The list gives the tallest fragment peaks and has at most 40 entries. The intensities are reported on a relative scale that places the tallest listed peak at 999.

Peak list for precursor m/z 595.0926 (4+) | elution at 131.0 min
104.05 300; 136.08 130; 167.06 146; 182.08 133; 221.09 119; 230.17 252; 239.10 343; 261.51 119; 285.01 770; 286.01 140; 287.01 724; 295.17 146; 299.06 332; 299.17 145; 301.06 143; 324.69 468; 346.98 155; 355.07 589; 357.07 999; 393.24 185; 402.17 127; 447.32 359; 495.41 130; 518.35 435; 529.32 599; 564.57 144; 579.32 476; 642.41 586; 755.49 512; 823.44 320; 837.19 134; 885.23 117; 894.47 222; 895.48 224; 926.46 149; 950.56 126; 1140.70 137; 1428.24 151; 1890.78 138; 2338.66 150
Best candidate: [TMT6plex]-ALDLLMESNAIIQSMAAK[TMT6plex]
Chance of being right: 0.90
Modifications: a TMT 6/10/11-plex tag on the N-terminus and a TMT 6/10/11-plex tag on K18; Calculated monoisotopic mass: 2376.3162 Da; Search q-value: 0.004; From protein: 2-amino-3-ketobutyrate coenzyme A ligase, mitochondrial (Gcat, O88986); Order not fixed by the main ion series: A1-D3, M6-M15, A17-K18
Annotated peaks:
104.05 300 <imm(M)>; 136.08 130 <n/a>; 167.06 146 <n/a>; 182.08 133 <n/a>; 221.09 119 <n/a>; 230.17 252 <whole tag>; 239.10 343 <n/a>; 261.51 119 <n/a>; 285.01 770 <n/a>; 286.01 140 <n/a>; 287.01 724 <n/a>; 295.17 146 <n/a>; 299.06 332 <n/a>; 299.17 145 <int NAI>; 301.06 143 <n/a>; 324.69 468 <n/a>; 346.98 155 <n/a>; 355.07 589 <n/a>; 357.07 999 <n/a>; 393.24 185 <n/a>; 402.17 127 <int ESNA>; 447.32 359 <y2>; 495.41 130 <n/a>; 518.35 435 <y3>; 529.32 599 <b3>; 564.57 144 <n/a>; 579.32 476 <n/a>; 642.41 586 <b4>; 755.49 512 <b5>; 823.44 320 <n/a>; 837.19 134 <n/a>; 885.23 117 <n/a>; 894.47 222 <n/a>; 895.48 224 <n/a>; 926.46 149 <n/a>; 950.56 126 <n/a>; 1140.70 137 <n/a>; 1428.24 151 <n/a>; 1890.78 138 <n/a>; 2338.66 150 <n/a>

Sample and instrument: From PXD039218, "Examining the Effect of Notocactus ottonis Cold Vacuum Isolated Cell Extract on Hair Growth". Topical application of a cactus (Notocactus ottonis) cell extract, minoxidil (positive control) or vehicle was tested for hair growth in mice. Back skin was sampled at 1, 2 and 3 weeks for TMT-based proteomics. The sample: organism: Mus musculus; material: skin; treatment: vehicle (propylene glycol, ethanol, water); time: 1 week; fraction: 4. Protease for the digest: trypsin. Mass spectrometer Q Exactive, fragmentation HCD.